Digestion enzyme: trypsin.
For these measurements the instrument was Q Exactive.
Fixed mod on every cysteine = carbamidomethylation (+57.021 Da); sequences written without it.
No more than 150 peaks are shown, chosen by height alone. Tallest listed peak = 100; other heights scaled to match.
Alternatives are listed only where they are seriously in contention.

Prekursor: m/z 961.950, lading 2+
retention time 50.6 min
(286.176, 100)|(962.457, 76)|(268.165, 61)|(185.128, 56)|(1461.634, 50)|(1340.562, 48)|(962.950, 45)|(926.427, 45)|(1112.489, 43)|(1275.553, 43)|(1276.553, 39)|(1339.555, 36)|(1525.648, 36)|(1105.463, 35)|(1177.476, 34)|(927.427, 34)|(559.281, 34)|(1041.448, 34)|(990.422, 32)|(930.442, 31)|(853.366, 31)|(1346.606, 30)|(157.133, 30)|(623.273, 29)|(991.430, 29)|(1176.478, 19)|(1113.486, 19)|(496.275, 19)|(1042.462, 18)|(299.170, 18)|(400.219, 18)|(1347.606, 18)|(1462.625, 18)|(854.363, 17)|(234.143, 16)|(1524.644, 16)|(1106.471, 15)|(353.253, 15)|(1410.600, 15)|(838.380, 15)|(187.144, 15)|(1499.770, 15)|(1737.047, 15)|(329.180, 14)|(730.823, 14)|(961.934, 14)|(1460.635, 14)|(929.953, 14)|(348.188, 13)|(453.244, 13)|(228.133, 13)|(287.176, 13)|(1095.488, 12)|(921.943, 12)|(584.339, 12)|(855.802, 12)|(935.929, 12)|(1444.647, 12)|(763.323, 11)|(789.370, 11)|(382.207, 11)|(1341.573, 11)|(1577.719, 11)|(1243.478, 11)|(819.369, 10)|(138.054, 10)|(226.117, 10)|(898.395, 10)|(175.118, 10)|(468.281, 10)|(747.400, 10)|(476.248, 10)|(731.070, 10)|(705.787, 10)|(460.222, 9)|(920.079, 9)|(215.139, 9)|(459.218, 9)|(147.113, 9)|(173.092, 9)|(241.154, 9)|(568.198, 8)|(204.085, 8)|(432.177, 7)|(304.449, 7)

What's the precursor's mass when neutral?
1921.885 Da, calculated as (m/z − 1.00728) × 2.

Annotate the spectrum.
| m/z | ion |
|---|---|
| 147.11 | y1 |
| 234.14 | y2 |
| 348.19 | y3 |
| 476.25 | y4 |
| 623.27 | y5 |
| 853.37 | y7 |
| 990.42 | y8 |
| 1105.46 | y9 |
| 1176.48 | y10 |
| 1339.56 | y11 |
| 1410.60 | y12 |
| 705.79 | y12²⁺ |
| 1524.64 | y13 |
| 819.37 | y14²⁺ |
| 185.13 | b2 |
| 286.18 | b3 |
| 584.34 | b6 |
| 747.40 | b7 |
| 459.22 | y4-NH3 |
| 559.28 | y5-CH4SO |
| 789.37 | y7-CH4SO |
| 926.43 | y8-CH4SO |
| 1112.49 | y10-CH4SO |
| 1275.55 | y11-CH4SO |
| 1460.64 | y13-CH4SO |
| 268.17 | b3-H2O |
| 496.28 | b5-NH3 |
| 157.13 | a2 |
| 929.95 | prec-CH4SO²⁺ |
| 299.17 | int. LNA |
| 329.18 | int. TLN |
| 400.22 | int. ATLN |
| 287.18 | b3 M+1 |
| 854.36 | y7 M+1 |
| 927.43 | y8-CH4SO M+1 |
| 991.43 | y8 M+1 |
| 1106.47 | y9 M+1 |
| 1113.49 | y10-CH4SO M+1 |
| 1276.55 | y11-CH4SO M+1 |
| 1340.56 | y11 M+1 |
| 1341.57 | y11 M+2 |

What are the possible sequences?
- LATLNAYADHTEM(+15.99)QNSK [99%]

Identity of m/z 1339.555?
What appears at m/z 1339.555 is y11, namely the last 11 residues (YADHTEMQNSK), charge 1+.

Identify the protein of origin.
Uncharacterized protein (MEDL_41114, A0A8S3TCP7), residues 279 to 295.